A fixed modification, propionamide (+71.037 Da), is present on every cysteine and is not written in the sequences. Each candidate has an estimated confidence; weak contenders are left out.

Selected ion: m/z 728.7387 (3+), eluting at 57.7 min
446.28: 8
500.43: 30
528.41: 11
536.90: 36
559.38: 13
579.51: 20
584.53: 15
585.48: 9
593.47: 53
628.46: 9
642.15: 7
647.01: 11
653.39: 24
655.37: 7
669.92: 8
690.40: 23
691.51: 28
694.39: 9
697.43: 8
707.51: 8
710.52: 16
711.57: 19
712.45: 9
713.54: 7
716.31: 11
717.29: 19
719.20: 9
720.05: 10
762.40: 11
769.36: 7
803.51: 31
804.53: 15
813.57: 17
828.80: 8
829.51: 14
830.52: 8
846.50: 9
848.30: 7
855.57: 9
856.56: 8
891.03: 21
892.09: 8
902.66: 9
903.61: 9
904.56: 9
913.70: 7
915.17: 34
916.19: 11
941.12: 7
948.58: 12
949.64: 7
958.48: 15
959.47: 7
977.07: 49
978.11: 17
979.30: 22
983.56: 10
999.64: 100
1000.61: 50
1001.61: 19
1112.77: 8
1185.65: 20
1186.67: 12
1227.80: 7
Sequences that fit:
1. NLKGDEATKDIPVIMITGIR [99%]
PTMs: none; Elemental formula: C95H166N26O30S; Calculated monoisotopic mass: 2183.1984 Da; Explained intensity: 54%; Bonds covered: 10 of 19
Peak labels: 446.28 = y4, 500.43 = y9^2, 536.90 = b10^2, 559.38 = y5, 584.53 = b11-18^2, 593.47 = b11^2, 642.15 = b12^2, 653.39 = y18^3, 690.40 = y6, 691.51 = b13^2, 803.51 = y7, 804.53 = y7 M+1, 813.57 = b15^2, 902.66 = y8, 915.17 = y17^2, 979.30 = y18^2, 999.64 = y9, 1000.61 = y9 M+1, 1112.77 = y10, 1185.65 = b11, 1186.67 = b11 M+1, 1227.80 = y11

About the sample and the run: Recorded for this sample: run type: fraction series; organism: Methanosaeta and Candidatus Velamenicoccus archaeovorus (enrichment culture); material: cells; medium: methanogenic medium with limonene as carbon source; fraction: gel slice 10. Peptides were generated by digestion with trypsin. Instrument = LTQ Orbitrap Velos; fragmentation = CID. Fragment tolerance: 0.5 m/z.